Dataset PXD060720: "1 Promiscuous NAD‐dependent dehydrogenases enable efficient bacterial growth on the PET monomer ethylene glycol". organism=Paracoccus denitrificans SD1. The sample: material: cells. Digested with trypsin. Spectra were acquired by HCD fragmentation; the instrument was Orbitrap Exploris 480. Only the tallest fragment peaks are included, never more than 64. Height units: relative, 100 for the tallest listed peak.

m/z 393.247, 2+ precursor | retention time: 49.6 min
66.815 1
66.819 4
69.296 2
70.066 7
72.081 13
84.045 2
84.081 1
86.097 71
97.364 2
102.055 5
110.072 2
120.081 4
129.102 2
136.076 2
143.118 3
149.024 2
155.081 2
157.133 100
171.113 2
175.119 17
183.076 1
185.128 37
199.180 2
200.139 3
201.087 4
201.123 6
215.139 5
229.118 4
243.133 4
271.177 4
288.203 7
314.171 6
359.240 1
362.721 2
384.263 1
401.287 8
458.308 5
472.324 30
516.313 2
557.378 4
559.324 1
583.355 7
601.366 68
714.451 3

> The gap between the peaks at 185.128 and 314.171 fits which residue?
The spacing comes out at 129.043. That corresponds to glutamate (E), residue mass 129.043.

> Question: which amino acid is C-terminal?
Arginine, R.

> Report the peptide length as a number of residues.
Peptide length = 7 residues.

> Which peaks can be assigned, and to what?
175.119 -> y1+, 288.203 -> y2+, 401.287 -> y3+, 472.324 -> y4+, 601.366 -> y5+, 714.451 -> y6+, 185.128 -> b2+, 314.171 -> b3+, 271.177 -> y2-NH3+, 384.263 -> y3-NH3+, 583.355 -> y5-H2O+, 157.133 -> a2+, 183.076 -> EA-H2O internal, 201.087 -> EA internal, 215.139 -> LE-CO internal, 243.133 -> LE internal, 84.045 -> E-H2O immonium, 86.097 -> L/I immonium, 102.055 -> E immonium

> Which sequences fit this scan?
ALEALLR - 90%